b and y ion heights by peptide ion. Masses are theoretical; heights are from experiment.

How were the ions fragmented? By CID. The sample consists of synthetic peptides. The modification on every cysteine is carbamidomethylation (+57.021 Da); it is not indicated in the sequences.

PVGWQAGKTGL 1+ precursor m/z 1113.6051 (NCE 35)
[418.266, 2] <y4+>
[440.229, 8] <b4+>
[475.287, 5] <y5+>
[546.325, 17] <y6+>
[568.288, 24] <b5+>
[639.325, 37] <b6+>
[674.383, 5] <y7+>
[696.346, 15] <b7+>
[824.441, 100] <b8+>
[860.462, 10] <y8+>
[917.484, 35] <y9+>
[925.489, 50] <b9+>
[982.510, 44] <b10+>
[1016.552, 4] <y10+>

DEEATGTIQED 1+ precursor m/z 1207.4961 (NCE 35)
[374.119, 3] <b3+>
[391.146, 3] <y3+>
[445.157, 3] <b4+>
[504.230, 5] <y4+>
[546.204, 3] <b5+>
[603.226, 3] <b6+>
[605.278, 5] <y5+>
[662.299, 17] <y6+>
[704.273, 19] <b7+>
[763.347, 54] <y7+>
[817.357, 62] <b8+>
[834.384, 29] <y8+>
[945.416, 36] <b9+>
[963.427, 16] <y9+>
[1074.459, 100] <b10+>
[1092.469, 3] <y10+>

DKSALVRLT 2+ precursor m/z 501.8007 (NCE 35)
[233.150, 1] <y2+>
[244.129, 19] <b2+>
[244.663, 2] <y4++>
[258.145, 2] <b5++>
[331.161, 7] <b3+>
[385.730, 8] <b7++>
[389.251, 17] <y3+>
[402.198, 8] <b4+>
[442.272, 28] <b8++>
[444.287, 32] <y8++>
[488.319, 26] <y4+>
[515.282, 6] <b5+>
[601.403, 23] <y5+>
[614.351, 8] <b6+>
[672.440, 36] <y6+>
[759.472, 100] <y7+>
[770.452, 4] <b7+>
[883.536, 3] <b8+>

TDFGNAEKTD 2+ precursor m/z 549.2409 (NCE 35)
[217.082, 21] <b2+>
[235.092, 22] <y2+>
[282.137, 3] <y5++>
[339.159, 4] <y6++>
[363.187, 31] <y3+>
[364.150, 15] <b3+>
[367.669, 3] <y7++>
[421.172, 11] <b4+>
[432.198, 8] <b8++>
[441.204, 48] <y8++>
[482.722, 100] <b9++>
[492.230, 55] <y4+>
[498.717, 26] <y9++>
[535.215, 39] <b5+>
[563.267, 23] <y5+>
[606.252, 11] <b6+>
[677.310, 18] <y6+>
[734.332, 38] <y7+>
[735.294, 35] <b7+>
[863.389, 35] <b8+>
[881.400, 50] <y8+>
[964.437, 9] <b9+>

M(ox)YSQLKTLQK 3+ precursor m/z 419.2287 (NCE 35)
[311.106, 1] <b2+>
[388.255, 1] <y3+>
[398.138, 100] <b3+>
[473.290, 11] <y8++>
[489.303, 3] <y4+>
[555.287, 7] <b9++>

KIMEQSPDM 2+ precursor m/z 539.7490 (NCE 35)
[242.186, 5] <b2+>
[265.085, 6] <y2+>
[362.138, 100] <y3+>
[373.227, 34] <b3+>
[407.710, 4] <b7++>
[449.170, 92] <y4+>
[465.223, 16] <b8++>
[502.269, 24] <b4+>
[577.229, 18] <y5+>
[630.328, 79] <b5+>
[706.271, 33] <y6+>
[717.360, 81] <b6+>
[814.413, 4] <b7+>
[837.312, 16] <y7+>
[929.440, 50] <b8+>
[950.396, 1] <y8+>

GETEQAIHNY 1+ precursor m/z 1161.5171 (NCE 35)
[433.183, 54] <y3+>
[545.220, 1] <b5+>
[546.267, 14] <y4+>
[616.257, 9] <b6+>
[617.304, 10] <y5+>
[729.341, 15] <b7+>
[745.363, 6] <y6+>
[866.400, 100] <b8+>
[874.405, 4] <y7+>
[975.453, 22] <y8+>
[980.443, 90] <b9+>

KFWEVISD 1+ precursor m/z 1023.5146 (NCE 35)
[334.161, 3] <y3+>
[462.250, 3] <b3+>
[562.272, 6] <y5+>
[591.293, 7] <b4+>
[690.361, 37] <b5+>
[748.351, 4] <y6+>
[803.445, 100] <b6+>
[890.477, 48] <b7+>
[895.420, 3] <y7+>

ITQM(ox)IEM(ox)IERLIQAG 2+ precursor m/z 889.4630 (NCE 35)
[275.135, 4] <y3+>
[388.219, 1] <y4+>
[603.317, 3] <b5+>
[639.315, 28] <b10++>
[644.850, 4] <y11++>
[657.404, 7] <y6+>
[695.857, 68] <b11++>
[732.360, 1] <b6+>
[752.399, 51] <b12++>
[782.397, 3] <y13++>
[786.447, 19] <y7+>
[816.428, 74] <b13++>
[851.947, 100] <b14++>
[992.479, 3] <b8+>
[1046.566, 1] <y9+>
[1121.522, 6] <b9+>
[1175.609, 3] <y10+>
[1277.623, 7] <b10+>
[1390.707, 13] <b11+>
[1503.791, 49] <b12+>

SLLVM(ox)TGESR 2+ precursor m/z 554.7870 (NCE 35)
[201.123, 18] <b2+>
[262.151, 12] <y2+>
[314.207, 35] <b3+>
[348.653, 4] <y6++>
[391.194, 6] <y3+>
[398.187, 9] <y7++>
[413.276, 20] <b4+>
[448.215, 18] <y4+>
[454.729, 100] <y8++>
[511.271, 4] <y9++>
[549.263, 20] <y5+>
[661.359, 7] <b6+>
[696.298, 76] <y6+>
[718.380, 3] <b7+>
[795.367, 58] <y7+>
[847.423, 6] <b8+>
[908.451, 32] <y8+>
[934.455, 2] <b9+>

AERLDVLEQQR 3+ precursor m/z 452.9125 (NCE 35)
[175.119, 6] <y1+>
[201.087, 3] <b2+>
[216.122, 3] <y3++>
[280.643, 12] <y4++>
[293.153, 2] <b5++>
[303.178, 17] <y2+>
[337.185, 33] <y5++>
[342.687, 19] <b6++>
[357.188, 2] <b3+>
[386.719, 5] <y6++>
[399.229, 79] <b7++>
[431.236, 56] <y3+>
[444.233, 2] <y7++>
[463.751, 31] <b8++>
[470.272, 2] <b4+>
[527.780, 13] <b9++>
[560.279, 100] <y4+>
[578.825, 4] <y9++>
[585.299, 11] <b5+>
[591.809, 8] <b10++>
[673.363, 14] <y5+>
[684.367, 57] <b6+>
[797.452, 18] <b7+>
[926.494, 3] <b8+>